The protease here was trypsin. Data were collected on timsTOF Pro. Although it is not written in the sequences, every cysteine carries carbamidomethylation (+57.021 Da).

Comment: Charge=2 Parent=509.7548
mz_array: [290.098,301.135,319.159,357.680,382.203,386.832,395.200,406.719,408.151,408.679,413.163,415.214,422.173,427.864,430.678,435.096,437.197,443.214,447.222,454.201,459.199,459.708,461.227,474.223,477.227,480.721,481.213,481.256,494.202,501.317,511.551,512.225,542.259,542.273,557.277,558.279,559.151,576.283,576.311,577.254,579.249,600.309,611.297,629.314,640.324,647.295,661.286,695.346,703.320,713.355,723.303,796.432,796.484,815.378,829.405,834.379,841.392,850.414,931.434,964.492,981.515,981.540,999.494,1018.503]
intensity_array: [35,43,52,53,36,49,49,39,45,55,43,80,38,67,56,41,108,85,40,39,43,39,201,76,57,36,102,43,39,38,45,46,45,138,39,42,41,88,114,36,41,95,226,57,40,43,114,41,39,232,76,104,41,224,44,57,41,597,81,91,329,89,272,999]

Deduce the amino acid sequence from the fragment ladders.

At charge 2+, a precursor m/z of 509.7548 gives a neutral mass of 1017.495 Da.

y series read C-terminus first; origin at water plus a proton (19.018):
y? 319.159: +300.141 = maybe H + Y, or N + W; order not shown
y? 477.227: +158.068 = maybe A + S, or G + T; order not shown
y? 713.355: +236.128 = maybe H + V; order not shown
y? 850.414: +137.059 = H
Intact peptide (MH+) less the final y ion: 168.09 = maybe A + P; order not shown

Take a proton (1.007) as the start and read the b series from the N-terminus:
b? 443.214: +442.207 = a gap, left open
b? 542.273: +99.059 = V
b? 629.314: +87.041 = S
b? 815.378: +186.064 = maybe W, or A + D, or E + G; order not shown
MH+ less water exceeds the last b ion by 185.11, corresponding to maybe G + K; order not shown

b 443.214 plus y 713.355 differs from the neutral mass plus two protons by 137.06 = H
b 629.314 plus y 319.159 differs from the neutral mass plus two protons by 71.04 = A
b 815.378 plus y 319.159 differs from the neutral mass plus two protons by 115.03 = D

So far the sequence reads <gap 168.09>HHVSAD<gap 185.11>, with masses in place of the unread parts.

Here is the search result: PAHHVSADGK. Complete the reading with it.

The gap of 168.09 is PA, calculated 168.090.
The gap of 185.11 is GK, calculated 185.116.
Whole peptide: calculated 1017.499 Da, measured 1017.495.

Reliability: very strong, 99%
Interpreted peaks:
mz,ion
319.159,y3
395.200,int. HVSA
443.214,b4
461.227,y9++
477.227,y5
542.273,b5
558.279,y6-H2O
611.297,b6-H2O
629.314,b6
695.346,y7-H2O
713.355,y7
815.378,b8
850.414,y8
1018.503,parent